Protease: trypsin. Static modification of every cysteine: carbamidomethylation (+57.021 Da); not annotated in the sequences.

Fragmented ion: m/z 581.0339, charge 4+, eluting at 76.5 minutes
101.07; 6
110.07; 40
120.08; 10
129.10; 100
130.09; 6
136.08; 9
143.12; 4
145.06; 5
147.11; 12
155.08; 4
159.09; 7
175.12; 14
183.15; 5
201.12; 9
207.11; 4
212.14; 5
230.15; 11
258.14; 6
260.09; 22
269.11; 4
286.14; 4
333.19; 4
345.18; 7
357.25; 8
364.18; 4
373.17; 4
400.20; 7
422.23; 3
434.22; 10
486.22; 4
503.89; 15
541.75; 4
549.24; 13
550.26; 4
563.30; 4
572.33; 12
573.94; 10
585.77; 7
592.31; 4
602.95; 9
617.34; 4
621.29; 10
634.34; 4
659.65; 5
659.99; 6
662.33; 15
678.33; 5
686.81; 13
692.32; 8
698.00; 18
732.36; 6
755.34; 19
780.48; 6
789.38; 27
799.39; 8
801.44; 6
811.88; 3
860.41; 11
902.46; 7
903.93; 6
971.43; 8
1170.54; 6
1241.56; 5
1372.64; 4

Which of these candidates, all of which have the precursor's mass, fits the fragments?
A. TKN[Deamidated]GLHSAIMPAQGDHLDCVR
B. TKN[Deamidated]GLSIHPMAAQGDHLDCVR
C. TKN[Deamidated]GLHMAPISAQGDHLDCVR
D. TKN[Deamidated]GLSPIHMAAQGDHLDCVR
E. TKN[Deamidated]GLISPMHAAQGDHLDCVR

Answer: D
Ion types: b and y; matched: 17 for A, 22 for B, 17 for C, 25 for D and 21 for E.

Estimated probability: 98%
Assignments: 101.07: Q immonium | 110.07: H immonium | 175.12: y1 | 201.12: LS internal | 212.14: b2-H2O | 230.15: b2 | 258.14: b5++ | 269.11: HM internal | 286.14: N[Deamidated]GL internal | 345.18: b3 | 373.17: N[Deamidated]GLS internal | 400.20: y6++ | 434.22: y3 | 486.22: y8++ | 503.89: y13+++ | 549.24: y4 | 573.94: y15+++ | 585.77: y10++ | 602.95: y16+++ | 621.29: y11++ | 659.65: y18+++ | 662.33: y5 | 686.81: y12++ | 698.00: y19+++ | 755.34: y13++ | 799.39: y6 | 811.88: y14++ | 860.41: y15++ | 903.93: y16++ | 971.43: y8 | 1170.54: y10 | 1241.56: y11